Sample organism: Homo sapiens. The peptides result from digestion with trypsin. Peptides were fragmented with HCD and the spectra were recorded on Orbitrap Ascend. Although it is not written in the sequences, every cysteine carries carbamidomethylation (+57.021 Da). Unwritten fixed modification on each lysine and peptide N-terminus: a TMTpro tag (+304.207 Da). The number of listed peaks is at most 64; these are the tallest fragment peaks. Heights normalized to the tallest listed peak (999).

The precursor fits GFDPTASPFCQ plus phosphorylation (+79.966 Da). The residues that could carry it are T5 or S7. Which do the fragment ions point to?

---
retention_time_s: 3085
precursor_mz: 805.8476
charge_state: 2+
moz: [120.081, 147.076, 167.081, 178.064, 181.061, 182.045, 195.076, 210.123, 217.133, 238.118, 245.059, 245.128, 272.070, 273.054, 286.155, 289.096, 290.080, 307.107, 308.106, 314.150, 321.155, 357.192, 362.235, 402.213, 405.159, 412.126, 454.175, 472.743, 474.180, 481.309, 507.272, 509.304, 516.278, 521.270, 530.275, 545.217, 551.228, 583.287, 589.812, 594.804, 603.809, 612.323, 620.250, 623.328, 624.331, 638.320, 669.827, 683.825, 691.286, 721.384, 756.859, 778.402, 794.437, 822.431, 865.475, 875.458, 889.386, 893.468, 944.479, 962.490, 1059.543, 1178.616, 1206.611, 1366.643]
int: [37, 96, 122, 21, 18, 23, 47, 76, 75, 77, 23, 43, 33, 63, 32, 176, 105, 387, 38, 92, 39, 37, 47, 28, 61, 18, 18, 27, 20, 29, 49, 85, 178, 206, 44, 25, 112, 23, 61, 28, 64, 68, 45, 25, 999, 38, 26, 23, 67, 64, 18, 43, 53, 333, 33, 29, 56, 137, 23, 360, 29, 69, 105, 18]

Ion evidence (b5+ at 822.431 and b6+ at 893.468) fits S7, not T5. The site is S7, that is, GFDPTAS(+79.97)PFCQ.

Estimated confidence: 99%
Identified fragments: 120.08 immonium F; 147.08 y1+; 217.13 internal PF-CO; 245.13 internal PF; 289.10 y2-H2O+; 290.08 y2-NH3+; 307.11 y2+; 308.11 internal FC; 362.24 b1+; 405.16 internal PFC; 412.13 internal S(+79.97)PF; 454.18 y3+; 481.31 a2+; 509.30 b2+; 551.23 y4+; 620.25 y5-H3PO4+; 624.33 b3+; 691.29 y6-H3PO4+; 721.38 b4+; 756.86 precursor-H3PO4++; 794.44 a5+; 822.43 b5+; 865.48 a6+; 875.46 b6-H2O+; 889.39 y8-H3PO4+; 893.47 b6+; 962.49 b7-H3PO4+; 1059.54 b8-H3PO4+; 1206.61 b9-H3PO4+; 1366.64 b10-H3PO4+